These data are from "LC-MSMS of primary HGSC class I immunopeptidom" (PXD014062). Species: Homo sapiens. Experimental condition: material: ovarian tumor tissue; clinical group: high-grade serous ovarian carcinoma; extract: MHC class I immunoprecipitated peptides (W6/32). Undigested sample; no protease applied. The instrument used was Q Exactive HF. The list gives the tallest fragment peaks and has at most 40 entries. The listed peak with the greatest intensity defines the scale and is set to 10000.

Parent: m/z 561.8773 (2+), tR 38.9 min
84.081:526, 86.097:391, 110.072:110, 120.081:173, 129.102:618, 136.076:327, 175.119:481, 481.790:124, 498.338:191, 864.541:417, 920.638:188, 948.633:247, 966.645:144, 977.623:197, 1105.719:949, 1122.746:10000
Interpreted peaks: y1 +R 175.119; y4 +PLL 498.338; b8 948.633; y7-NH3 864.541; y8-NH3 977.623; a8 920.638; prec 1122.746; imm(K-NH3) 84.081; imm(L/I) 86.097
Best hit: KLNIRPLLR
Conf.: 0.90
PTMs: none | Molecular formula: C51H95N17O11 | Theoretical neutral mass: 1121.7397 Da | Precursor mass error: +0.3 ppm | Explained intensity: 84% | Backbone bonds with an ion: 2 of 8 | Protein match: 116 kDa U5 small nuclear ribonucleoprotein component (EFTUD2, Q15029) | Location: 409-417 | Protein's organism: Homo sapiens | Measured neutral mass: 1121.740 Da